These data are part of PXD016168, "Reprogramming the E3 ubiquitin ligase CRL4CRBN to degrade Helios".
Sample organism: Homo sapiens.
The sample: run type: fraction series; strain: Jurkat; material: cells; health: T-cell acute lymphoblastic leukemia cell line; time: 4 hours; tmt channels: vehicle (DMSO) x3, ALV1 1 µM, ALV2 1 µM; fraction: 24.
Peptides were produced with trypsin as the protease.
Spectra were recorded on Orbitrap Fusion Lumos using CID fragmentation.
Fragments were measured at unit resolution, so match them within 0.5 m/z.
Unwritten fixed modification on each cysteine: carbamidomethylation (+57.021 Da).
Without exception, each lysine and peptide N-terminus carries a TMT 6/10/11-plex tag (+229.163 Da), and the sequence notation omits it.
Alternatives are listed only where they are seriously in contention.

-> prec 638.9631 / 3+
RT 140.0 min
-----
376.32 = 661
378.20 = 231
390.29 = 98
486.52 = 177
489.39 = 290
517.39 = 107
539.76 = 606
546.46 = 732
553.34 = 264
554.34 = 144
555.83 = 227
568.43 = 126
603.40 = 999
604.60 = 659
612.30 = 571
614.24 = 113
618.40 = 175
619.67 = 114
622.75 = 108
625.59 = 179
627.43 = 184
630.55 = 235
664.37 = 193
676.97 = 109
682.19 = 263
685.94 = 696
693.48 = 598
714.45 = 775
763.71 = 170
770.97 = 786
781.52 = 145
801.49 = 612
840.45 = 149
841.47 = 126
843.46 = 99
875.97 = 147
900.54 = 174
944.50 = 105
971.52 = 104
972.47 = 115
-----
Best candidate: MGQM[+15.9949]FMYDLYQSR
Est. probability: 60%
Other contenders: M[+15.9949]GQMFMYDLYQSR - 25%; MGQMFM[+15.9949]YDLYQSR - 10%
The site of the modification is ambiguous.
From protein: Cleavage and polyadenylation specificity factor subunit 2 (CPSF2, Q9P2I0)
Protein's organism: Homo sapiens
Peak assignments, assuming the first: 390.29 (y(3) +QSR) | 553.34 (y(4) +Y) | 781.52 (y(6) +DL) | 944.50 (y(7) +Y) | 546.46 (b(3) +MGQ) | 693.48 (b(4) +M[+15.9949]) | 840.45 (b(5) +F) | 971.52 (b(6) +M) | 486.52 (b(6)^2+) | 625.59 (b(8)^2+ +YD) | 682.19 (b(9)^2+ +L) | 763.71 (b(10)^2+ +Y)